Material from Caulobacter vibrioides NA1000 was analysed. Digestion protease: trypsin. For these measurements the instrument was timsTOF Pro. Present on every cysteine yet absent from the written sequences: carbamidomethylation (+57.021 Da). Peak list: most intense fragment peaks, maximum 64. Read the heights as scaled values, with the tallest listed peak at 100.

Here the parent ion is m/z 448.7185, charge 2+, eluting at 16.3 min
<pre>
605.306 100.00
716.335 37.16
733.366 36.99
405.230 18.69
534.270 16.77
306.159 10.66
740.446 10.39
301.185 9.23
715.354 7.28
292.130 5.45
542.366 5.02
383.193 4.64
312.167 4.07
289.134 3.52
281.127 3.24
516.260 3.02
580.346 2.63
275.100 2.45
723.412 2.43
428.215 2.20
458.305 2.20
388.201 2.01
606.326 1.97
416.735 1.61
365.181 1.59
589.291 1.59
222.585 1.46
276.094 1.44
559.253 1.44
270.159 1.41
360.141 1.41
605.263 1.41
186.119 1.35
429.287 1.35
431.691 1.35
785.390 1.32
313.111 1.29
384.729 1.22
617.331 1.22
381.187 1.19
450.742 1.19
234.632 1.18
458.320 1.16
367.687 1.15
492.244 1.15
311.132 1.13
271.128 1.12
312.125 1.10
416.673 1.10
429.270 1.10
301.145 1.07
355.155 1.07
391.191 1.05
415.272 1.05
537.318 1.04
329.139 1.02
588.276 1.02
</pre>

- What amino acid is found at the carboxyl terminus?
  Arginine, written R.

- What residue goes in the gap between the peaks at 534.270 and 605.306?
  The observed gap, 71.036, agrees with the residue mass of alanine (A), 71.037.

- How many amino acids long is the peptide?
  Its length is 7 residues.

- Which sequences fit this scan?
  YQAEVMR
Posterior probability: 0.99

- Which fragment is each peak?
  y5 = 605.306, y6-17 = 716.335, y6 = 733.366, y3 = 405.230, y4 = 534.270, y2 = 306.159, y6-18 = 715.354, b2 = 292.130, y2-17 = 289.134, y4-18 = 516.260, b2-17 = 275.100, int(QAEV) = 428.215, y3-17 = 388.201, y5-17 = 588.276

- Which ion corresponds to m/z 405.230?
  The peak at m/z 405.230 is y3: the last 3 residues (VMR), charge 1+.

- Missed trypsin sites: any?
  No missed cleavages.

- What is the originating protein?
  Peptidyl-tRNA hydrolase (pth, B8GZU8), residues 183 to 189.